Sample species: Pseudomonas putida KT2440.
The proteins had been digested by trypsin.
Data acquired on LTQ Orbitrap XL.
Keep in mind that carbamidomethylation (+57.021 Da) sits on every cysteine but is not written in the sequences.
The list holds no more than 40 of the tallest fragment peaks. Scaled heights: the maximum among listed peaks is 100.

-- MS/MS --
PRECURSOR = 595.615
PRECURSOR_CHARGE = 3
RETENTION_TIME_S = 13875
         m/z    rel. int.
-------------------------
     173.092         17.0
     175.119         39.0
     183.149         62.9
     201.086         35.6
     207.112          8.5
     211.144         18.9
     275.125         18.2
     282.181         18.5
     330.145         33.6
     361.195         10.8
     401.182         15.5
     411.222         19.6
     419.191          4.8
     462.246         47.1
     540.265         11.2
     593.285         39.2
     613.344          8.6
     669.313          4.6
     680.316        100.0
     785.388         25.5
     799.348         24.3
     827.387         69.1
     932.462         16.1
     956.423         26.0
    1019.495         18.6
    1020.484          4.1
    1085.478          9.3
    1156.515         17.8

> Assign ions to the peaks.
175.12 -> y1, 361.20 -> y2, 462.25 -> y3, 593.29 -> y4, 680.32 -> y5, 827.39 -> y6, 956.42 -> y7, 1085.48 -> y8, 1156.52 -> y9, 201.09 -> b2, 419.19 -> b4, 330.15 -> b3-H2O, 401.18 -> b4-H2O, 173.09 -> a2, 183.15 -> internal PI-CO, 211.14 -> internal PI, 282.18 -> internal API, 411.22 -> internal PIAE, 540.27 -> internal PIAEE

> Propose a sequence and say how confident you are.
EAFAPIAEEFSMTWR [99%]
Another precursor seems to contribute: HHTFFEMLGNFSFGDYFKR (4+, m/z 595.78): 275.13 -> b2, 613.34 -> y4, 785.39 -> y6, 799.35 -> b6, 932.46 -> y7, 1019.50 -> y8